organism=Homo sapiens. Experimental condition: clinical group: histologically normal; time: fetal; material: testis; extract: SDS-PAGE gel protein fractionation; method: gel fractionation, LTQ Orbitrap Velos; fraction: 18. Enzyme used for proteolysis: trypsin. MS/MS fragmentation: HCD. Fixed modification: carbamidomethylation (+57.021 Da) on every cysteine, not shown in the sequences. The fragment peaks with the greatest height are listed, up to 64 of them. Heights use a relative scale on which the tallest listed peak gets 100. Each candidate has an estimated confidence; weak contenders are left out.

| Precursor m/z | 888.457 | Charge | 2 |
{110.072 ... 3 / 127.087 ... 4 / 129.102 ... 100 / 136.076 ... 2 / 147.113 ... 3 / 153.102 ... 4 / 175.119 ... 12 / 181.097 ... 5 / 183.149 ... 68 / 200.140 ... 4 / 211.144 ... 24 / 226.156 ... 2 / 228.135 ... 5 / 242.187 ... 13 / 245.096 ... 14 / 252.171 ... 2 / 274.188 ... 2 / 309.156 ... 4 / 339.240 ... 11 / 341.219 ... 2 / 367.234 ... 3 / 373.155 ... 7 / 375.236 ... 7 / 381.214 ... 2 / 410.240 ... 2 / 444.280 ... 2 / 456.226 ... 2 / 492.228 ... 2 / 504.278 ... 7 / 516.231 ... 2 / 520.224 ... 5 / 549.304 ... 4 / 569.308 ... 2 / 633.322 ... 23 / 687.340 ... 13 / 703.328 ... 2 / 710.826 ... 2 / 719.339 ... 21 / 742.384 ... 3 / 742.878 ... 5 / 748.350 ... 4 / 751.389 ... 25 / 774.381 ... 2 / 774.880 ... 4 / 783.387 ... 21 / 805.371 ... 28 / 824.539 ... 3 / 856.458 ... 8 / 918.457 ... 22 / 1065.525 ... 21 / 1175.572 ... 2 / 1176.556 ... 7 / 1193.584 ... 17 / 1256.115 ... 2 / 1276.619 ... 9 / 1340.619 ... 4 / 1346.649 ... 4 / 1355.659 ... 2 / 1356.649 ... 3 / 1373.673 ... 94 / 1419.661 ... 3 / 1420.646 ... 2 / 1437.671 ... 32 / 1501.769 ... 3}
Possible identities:
1) PIKPM[Oxidation]QFLGDEETVR (prob. 99%)
PTMs: oxidation on M5
Monoisotopic mass: 1774.8924 Da
Intensity explained: 75%
Protein's organism: Homo sapiens
Measured neutral mass: 1774.899 Da
Residues whose order the peaks leave open: P1-I2
Interpreted peaks: y1 at 175.119 | y2 at 274.188 | y3 at 375.236 | y4 at 504.278 | y5 at 633.322 | y6 at 748.350 | y7 at 805.371 | y8 at 918.457 | y9 at 1065.525 | y10 at 1193.584 | y11 at 1340.619 | y12 at 1437.671 | y12++ at 719.339 | y13++ at 783.387 | b2 at 211.144 | b3 at 339.240 | y10-H2O at 1175.572 | y10-NH3 at 1176.556 | y11-CH4SO at 1276.619 | y12-CH4SO at 1373.673 | y12-H2O at 1419.661 | y12-NH3 at 1420.646 | y12-CH4SO++ at 687.340 | y12-NH3++ at 710.826 | y13-CH4SO at 1501.769 | y13-CH4SO++ at 751.389 | y13-H2O++ at 774.381 | y13-NH3++ at 774.880 | a2 at 183.149 | parent-CH4SO++ at 856.458 | internal KP at 226.156 | internal IK at 242.187 | internal PM[Oxidation] at 245.096 | internal PM[Oxidation]Q at 373.155 | internal PM[Oxidation]QF at 520.224